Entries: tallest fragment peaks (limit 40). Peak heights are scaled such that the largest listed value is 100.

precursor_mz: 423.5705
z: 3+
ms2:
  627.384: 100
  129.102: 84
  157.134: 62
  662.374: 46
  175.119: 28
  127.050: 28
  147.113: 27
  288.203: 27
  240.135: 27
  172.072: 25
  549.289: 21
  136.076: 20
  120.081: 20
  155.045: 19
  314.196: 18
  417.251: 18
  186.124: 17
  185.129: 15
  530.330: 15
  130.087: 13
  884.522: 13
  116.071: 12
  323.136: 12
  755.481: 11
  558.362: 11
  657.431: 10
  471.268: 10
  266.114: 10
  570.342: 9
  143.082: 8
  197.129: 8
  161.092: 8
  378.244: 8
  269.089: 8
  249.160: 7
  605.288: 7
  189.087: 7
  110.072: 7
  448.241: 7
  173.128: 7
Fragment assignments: [(175.119, "y1 +R"), (288.203, "y2 +L"), (417.251, "y3 +E"), (530.330, "y4 +L"), (627.384, "y5 +P"), (314.196, "y5 2+"), (755.481, "y6 +K"), (378.244, "y6 2+"), (884.522, "y7 +E"), (172.072, "b2 +GN"), (155.045, "b2-NH3"), (269.089, "b3-NH3")]
Peptide: GNNVEKPLELR (very strong)
PTMs: none
Error: +1.0 ppm
Share of listed intensity explained: 36%
Backbone bonds with an ion: 8 of 10
Neutral mass: 1267.690 Da
Residues the ladder does not order: G1-N2, N3-V4

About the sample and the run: Sample: Homo sapiens. Recorded for this sample: material: integrin adhesion complexes from keratinocytes; time: 72 h culture; extract: DTBP-crosslinked integrin adhesion complex isolation, in-gel trypsin digestion. Proteins were subjected to digestion with trypsin. Data acquired on Q Exactive HF.